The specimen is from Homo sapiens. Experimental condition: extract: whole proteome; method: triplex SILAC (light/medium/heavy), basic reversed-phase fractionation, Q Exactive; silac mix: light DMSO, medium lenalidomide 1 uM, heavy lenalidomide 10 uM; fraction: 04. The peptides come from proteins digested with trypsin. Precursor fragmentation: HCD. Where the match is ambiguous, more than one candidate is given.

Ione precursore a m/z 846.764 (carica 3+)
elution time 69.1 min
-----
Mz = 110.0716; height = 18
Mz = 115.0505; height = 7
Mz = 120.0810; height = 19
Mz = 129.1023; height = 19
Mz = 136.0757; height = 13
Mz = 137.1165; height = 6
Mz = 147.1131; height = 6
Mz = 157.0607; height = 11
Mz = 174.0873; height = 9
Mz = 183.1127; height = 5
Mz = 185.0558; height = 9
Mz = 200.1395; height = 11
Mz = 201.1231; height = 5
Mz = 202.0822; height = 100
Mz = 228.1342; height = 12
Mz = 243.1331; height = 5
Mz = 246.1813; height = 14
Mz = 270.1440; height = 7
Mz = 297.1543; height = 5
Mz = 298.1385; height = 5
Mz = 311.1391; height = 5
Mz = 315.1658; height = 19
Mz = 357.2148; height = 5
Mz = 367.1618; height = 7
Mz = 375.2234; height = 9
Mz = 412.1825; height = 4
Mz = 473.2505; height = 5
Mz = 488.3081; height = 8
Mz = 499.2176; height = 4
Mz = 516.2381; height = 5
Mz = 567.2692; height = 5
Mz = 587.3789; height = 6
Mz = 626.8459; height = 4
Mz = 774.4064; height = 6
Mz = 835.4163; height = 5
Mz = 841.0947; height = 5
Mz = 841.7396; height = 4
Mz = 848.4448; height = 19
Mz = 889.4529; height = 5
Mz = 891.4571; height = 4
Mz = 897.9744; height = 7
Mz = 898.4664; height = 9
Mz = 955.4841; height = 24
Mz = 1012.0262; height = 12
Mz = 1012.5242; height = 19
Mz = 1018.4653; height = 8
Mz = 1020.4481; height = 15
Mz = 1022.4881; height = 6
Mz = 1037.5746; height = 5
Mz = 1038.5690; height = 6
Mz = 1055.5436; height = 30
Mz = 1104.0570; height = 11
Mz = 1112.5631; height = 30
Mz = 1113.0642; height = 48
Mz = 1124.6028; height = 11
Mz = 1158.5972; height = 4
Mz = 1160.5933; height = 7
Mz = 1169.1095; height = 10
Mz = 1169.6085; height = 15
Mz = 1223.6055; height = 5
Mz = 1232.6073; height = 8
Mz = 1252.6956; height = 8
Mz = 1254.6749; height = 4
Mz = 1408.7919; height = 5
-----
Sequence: SNLNSLDEQEGVKSGMYVVIEVK
Assignment confidence: very high, 99%
Alternatives: -
PTMs: none; Matched intensity: 74%; Bonds covered: 15 of 22; From protein: Gamma-glutamylcyclotransferase (GGCT, O75223); Order taken from the database: S1-N2, E8-E10, G11-V12, G15-V18
Fragment ions: y1-H2O = 129.1023; immonium Y = 136.0757; y1 = 147.1131; a2 = 174.0873; internal-SL-H2O = 183.1127; b2-NH3 = 185.0558; internal-NL-CO = 200.1395; internal-SL = 201.1231; b2 = 202.0822; internal-NL = 228.1342; internal-IE = 243.1331; y2 = 246.1813; b3-H2O = 297.1543; b3-NH3 = 298.1385; b3 = 315.1658; y3-H2O = 357.2148; y3 = 375.2234; b4-NH3 = 412.1825; y4 = 488.3081; b5-NH3 = 499.2176; b5 = 516.2381; y5 = 587.3789; y11^2 = 626.8459; prec-NH3^3 = 841.0947; y16-NH3^2 = 889.4529; y16^2 = 897.9744; y17^2 = 955.4841; y18^2 = 1012.0262; y18^2 13C = 1012.5242; y9 = 1037.5746; y9 13C = 1038.5690; y19^2 = 1055.5436; y20-NH3^2 = 1104.0570; y20^2 = 1112.5631; y20^2 13C = 1113.0642; y10 = 1124.6028; y21-NH3^2 = 1160.5933; y21^2 = 1169.1095; y21^2 13C = 1169.6085; y11 = 1252.6956; y13 = 1408.7919